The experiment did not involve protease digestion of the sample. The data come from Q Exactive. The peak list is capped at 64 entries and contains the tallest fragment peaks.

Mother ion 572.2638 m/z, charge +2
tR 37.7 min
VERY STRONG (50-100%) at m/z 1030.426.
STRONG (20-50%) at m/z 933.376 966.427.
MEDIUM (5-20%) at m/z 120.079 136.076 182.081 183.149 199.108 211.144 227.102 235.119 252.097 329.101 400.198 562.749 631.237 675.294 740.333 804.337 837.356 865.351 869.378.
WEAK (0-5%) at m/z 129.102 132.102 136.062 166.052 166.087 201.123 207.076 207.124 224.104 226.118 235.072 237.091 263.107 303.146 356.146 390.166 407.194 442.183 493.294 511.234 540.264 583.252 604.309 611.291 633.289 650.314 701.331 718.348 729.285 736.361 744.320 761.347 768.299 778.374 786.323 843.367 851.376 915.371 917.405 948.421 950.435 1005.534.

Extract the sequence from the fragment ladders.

Precursor m/z = 572.2638, charge = 2+, neutral mass = 1142.513 Da.

From the C-terminus, the y series, with water plus one proton (19.018) as its origin:
y1 166.087: +147.069 = F
y2 303.146: +137.059 = H
y3 400.198: +97.052 = P
y5 675.294: +275.096 = tentatively M(+15.99) + Q, order unknown
y6 804.337: +129.043 = E
y7 933.376: +129.039 = E
y8 1030.426: +97.050 = P
Spacing between the final y ion and MH+: 113.09 = L/I

b ladder as read from the N-terminus, with a proton (1.007) as the base:
b2 211.144: +210.137 = tentatively L/I + P, order unknown
b 744.320: +533.176 = an open gap
MH+ minus water minus the last b ion: 381.19 = an open gap

These steps get as far as LPEE{275.096}PHF, leaving the gaps open. Read L as L or I.

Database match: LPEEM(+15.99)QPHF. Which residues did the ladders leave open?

Gap 275.096 -> M(+15.99)Q (275.094)
Calculated mass 1142.507 Da; observed 1142.513 Da.

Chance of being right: 0.99
Peak labels:
imm. F: 120.079
y1: 166.087
a2: 183.149
PE-28 internal: 199.108
PH-28 internal: 207.124
b2: 211.144
QP internal: 226.118
PE internal: 227.102
PH internal: 235.119
y2: 303.146
PEE internal: 356.146
y3: 400.198
y4-17: 511.234
precursor-64^2+: 540.264
y5-64: 611.291
PEEM(+15.99)Q internal: 631.237
y5: 675.294
y6-64: 740.333
b6: 744.320
y6-18: 786.323
y6: 804.337
y7-64: 869.378
y7-18: 915.371
y7: 933.376
y8-64: 966.427
y8: 1030.426